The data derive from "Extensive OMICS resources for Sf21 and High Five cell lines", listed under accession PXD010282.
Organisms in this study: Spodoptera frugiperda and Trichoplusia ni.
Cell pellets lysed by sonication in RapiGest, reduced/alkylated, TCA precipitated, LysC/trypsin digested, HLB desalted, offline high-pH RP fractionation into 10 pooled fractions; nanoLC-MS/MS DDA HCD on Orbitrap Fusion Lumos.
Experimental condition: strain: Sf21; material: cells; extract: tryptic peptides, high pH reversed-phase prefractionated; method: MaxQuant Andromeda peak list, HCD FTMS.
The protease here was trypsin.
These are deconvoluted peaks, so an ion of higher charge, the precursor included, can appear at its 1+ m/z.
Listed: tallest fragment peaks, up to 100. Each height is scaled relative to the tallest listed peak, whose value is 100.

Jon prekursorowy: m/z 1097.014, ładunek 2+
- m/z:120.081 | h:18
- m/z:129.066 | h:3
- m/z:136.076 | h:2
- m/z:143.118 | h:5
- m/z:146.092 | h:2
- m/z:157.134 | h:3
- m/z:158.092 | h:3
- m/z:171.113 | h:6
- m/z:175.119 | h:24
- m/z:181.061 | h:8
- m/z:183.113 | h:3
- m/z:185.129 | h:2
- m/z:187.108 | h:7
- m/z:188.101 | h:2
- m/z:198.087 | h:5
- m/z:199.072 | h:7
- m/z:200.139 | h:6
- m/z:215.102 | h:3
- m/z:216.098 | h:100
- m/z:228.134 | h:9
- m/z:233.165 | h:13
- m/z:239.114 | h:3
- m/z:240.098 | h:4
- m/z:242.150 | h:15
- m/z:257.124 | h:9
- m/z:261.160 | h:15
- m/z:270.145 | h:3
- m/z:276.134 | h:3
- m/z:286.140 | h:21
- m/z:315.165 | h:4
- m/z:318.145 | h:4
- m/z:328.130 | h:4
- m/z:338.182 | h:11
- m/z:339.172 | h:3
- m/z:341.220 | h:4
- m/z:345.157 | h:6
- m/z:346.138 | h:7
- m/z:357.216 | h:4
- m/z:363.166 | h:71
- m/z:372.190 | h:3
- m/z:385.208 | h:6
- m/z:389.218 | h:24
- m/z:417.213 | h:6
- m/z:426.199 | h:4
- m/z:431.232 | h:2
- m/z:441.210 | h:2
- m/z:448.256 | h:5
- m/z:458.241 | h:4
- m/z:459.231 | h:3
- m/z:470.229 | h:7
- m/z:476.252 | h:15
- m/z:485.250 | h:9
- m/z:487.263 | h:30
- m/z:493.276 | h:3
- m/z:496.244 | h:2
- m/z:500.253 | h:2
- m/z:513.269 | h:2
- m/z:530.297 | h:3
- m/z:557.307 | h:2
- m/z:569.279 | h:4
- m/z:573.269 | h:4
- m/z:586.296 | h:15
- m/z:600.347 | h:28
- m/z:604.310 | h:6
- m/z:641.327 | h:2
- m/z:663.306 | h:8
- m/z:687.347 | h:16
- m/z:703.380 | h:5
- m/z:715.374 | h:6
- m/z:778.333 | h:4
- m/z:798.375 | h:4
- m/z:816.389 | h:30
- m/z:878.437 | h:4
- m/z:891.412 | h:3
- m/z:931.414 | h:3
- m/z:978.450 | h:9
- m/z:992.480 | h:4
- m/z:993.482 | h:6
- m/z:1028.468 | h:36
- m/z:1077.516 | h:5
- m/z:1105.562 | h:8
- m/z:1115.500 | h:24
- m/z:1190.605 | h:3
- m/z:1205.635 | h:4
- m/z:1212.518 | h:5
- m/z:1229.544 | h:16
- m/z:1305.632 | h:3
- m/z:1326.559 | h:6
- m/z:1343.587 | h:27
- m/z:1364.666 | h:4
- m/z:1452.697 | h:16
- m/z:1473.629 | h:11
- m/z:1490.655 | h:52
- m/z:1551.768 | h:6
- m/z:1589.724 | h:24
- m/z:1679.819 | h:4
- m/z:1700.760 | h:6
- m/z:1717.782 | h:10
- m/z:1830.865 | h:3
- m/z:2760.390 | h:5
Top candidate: SQFLQVFNNSPDETTFYR
Probability correct: 0.99
Molecular formula: C99H141N25O32
Calculated mass: 2192.0174 Da
Share of listed intensity explained: 68%
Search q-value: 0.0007
Residues whose order the peaks leave open: S1-Q2
Peak identities: 175.12 -> y1 | 338.18 -> y2 | 485.25 -> y3 | 586.30 -> y4 | 687.35 -> y5 | 816.39 -> y6 | 931.41 -> y7 | 1028.47 -> y8 | 1115.50 -> y9 | 1229.54 -> y10 | 1343.59 -> y11 | 1490.66 -> y12 | 1589.72 -> y13 | 1717.78 -> y14 | 1830.87 -> y15 | 216.10 -> b2 | 363.17 -> b3 | 476.25 -> b4 | 604.31 -> b5 | 703.38 -> b6 | 158.09 -> y1-NH3 | 798.38 -> y6-H2O | 1212.52 -> y10-NH3 | 1326.56 -> y11-NH3 | 1473.63 -> y12-NH3 | 1700.76 -> y14-NH3 | 198.09 -> b2-H2O | 199.07 -> b2-NH3 | 345.16 -> b3-H2O | 346.14 -> b3-NH3 | 458.24 -> b4-H2O | 188.10 -> a2 | 448.26 -> a4 | 200.14 -> internal QV-CO | 228.13 -> internal QV | 233.17 -> internal FL-CO | 242.15 -> internal LQ | 261.16 -> internal FL | 276.13 -> internal QF | 341.22 -> internal LQV | 389.22 -> internal QFL | 120.08 -> immonium F | 136.08 -> immonium Y